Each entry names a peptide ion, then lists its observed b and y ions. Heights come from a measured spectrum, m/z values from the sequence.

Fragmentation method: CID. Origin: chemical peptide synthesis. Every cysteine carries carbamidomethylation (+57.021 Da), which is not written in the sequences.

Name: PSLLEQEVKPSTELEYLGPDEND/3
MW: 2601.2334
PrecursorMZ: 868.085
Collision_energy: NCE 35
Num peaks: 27
411.260 2 b4
512.787 6 b9^2
540.303 2 b5
589.210 15 y5
646.231 82 y6
668.361 5 b6
719.875 8 b13^2
759.316 26 y7
776.417 10 b14^2
797.404 7 b7
840.938 55 b15^2
853.891 14 y15^2
896.472 39 b8
903.426 2 y16^2
922.379 58 y8
967.947 1 y17^2
979.012 100 b17^2
1007.523 19 b18^2
1024.567 16 b9
1031.976 1 y18^2
1051.422 6 y9
1096.498 2 y19^2
1113.562 3 b20^2
1164.505 5 y10
1178.084 5 b21^2
1235.105 2 b22^2
1578.681 4 y14

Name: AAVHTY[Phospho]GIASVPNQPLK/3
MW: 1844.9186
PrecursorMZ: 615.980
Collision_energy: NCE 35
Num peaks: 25
242.150 4 b3
348.706 10 y6^2
357.250 7 y3
390.657 2 b7^2
398.240 2 y7^2
441.756 3 y8^2
447.199 2 b8^2
477.274 3 y9^2
482.718 9 b9^2
485.308 4 y4
526.234 9 b10^2
562.327 10 y11^2
575.768 33 b11^2
599.351 7 y5
696.404 100 y6
745.345 4 b14^2
780.308 1 b7
795.472 3 y7
802.895 2 y14^2
850.414 4 b16^2
882.504 4 y8
893.392 3 b8
964.429 1 b9
1051.461 2 b10
1150.529 3 b11

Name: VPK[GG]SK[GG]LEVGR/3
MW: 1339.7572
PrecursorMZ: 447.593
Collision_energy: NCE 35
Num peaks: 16
175.119 2 y1
197.128 4 b2
232.140 12 y2
287.171 4 y5^2
331.209 42 y3
384.722 24 b5^2
439.266 5 b3
451.756 5 y7^2
460.251 61 y4
505.785 29 b7^2
526.298 4 b4
555.319 18 b8^2
573.336 81 y5
583.830 1 b9^2
621.352 100 y9^2
768.436 4 b5

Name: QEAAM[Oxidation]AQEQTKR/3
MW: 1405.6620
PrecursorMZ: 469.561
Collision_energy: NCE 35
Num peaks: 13
175.119 3 y1
258.108 9 b2
266.664 3 y4^2
331.185 9 y5^2
395.214 18 y6^2
404.262 6 y3
430.733 100 y7^2
504.251 55 y8^2
532.320 12 y4
539.769 70 y9^2
575.288 48 y10^2
616.782 3 b11^2
661.363 15 y5

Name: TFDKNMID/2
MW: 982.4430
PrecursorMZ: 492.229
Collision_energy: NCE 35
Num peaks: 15
247.129 11 y2
249.123 27 b2
310.657 1 y5^2
364.150 7 b3
368.171 4 y6^2
369.168 14 b6^2
378.169 9 y3
425.710 100 b7^2
441.705 14 y7^2
606.288 4 b5
620.307 7 y5
735.334 95 y6
737.329 84 b6
850.413 38 b7
882.403 3 y7

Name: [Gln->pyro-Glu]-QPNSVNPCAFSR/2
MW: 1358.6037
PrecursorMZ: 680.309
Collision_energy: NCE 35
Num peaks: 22
262.151 8 y2
323.135 3 b3
409.219 12 y3
410.167 7 b4
426.195 1 y7^2
475.729 2 y8^2
480.257 6 y4
509.235 39 b5
519.245 3 y9^2
576.267 4 y10^2
623.278 27 b6
624.793 9 y11^2
640.287 7 y5
720.331 1 b7
737.340 74 y6
851.383 100 y7
880.362 3 b8
950.451 6 y8
951.399 11 b9
1037.483 1 y9
1098.467 13 b10
1185.499 3 b11

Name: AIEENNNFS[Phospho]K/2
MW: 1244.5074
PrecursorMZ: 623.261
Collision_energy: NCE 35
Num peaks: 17
185.128 11 b2
314.111 12 y2
345.136 1 y5^2
402.158 2 y6^2
443.214 8 b4
461.180 6 y3
466.679 3 y7^2
531.200 21 y8^2
557.257 16 b5
575.223 100 y4
587.742 13 y9^2
671.299 5 b6
689.265 9 y5
785.342 5 b7
803.308 13 y6
932.351 16 y7
1061.394 22 y8